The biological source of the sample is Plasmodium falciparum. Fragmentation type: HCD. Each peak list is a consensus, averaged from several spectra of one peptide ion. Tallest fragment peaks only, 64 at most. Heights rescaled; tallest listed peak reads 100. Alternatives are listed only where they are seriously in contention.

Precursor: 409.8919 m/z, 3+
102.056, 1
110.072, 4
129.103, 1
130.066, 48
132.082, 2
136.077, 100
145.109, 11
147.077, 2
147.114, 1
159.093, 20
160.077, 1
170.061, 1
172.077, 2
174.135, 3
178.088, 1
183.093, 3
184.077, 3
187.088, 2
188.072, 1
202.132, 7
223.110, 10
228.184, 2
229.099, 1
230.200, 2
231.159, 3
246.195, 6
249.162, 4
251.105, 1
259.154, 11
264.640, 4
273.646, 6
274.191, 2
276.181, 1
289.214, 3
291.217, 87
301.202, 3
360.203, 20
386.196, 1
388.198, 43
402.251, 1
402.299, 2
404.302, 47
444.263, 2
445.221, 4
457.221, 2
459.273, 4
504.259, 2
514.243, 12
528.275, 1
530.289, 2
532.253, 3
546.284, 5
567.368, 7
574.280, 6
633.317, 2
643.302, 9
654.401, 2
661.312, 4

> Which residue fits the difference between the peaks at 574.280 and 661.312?
The spacing of 87.032 matches serine (S), whose residue mass is 87.032.

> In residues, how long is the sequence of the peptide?
It contains 8 residues.

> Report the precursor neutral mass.
It is 1226.654 Da, since (m/z − 1.00728) × 3 gives that value.

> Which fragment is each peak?
immonium E at 102.056 | immonium Y at 136.077 | cleaved tag at 145.109 | immonium W at 159.093 | a1+ at 174.135 | b1+ at 202.132 | int. SY-CO at 223.110 | a2+ at 231.159 | int. SY at 251.105 | b2+ at 259.154 | y1-NH3+ at 274.191 | y1+ at 291.217 | a3+ at 360.203 | b3+ at 388.198 | y2+ at 404.302 | a4+ at 546.284 | y3+ at 567.368 | b4+ at 574.280 | a5+ at 633.317 | b5-H2O+ at 643.302 | y4+ at 654.401 | b5+ at 661.312

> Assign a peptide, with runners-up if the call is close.
[+144.1021]-GGEWSYLK[+144.1021]
Match confidence: near certain, 99%
Other candidates: none

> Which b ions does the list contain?
b1, b2, b3, b4 and b5.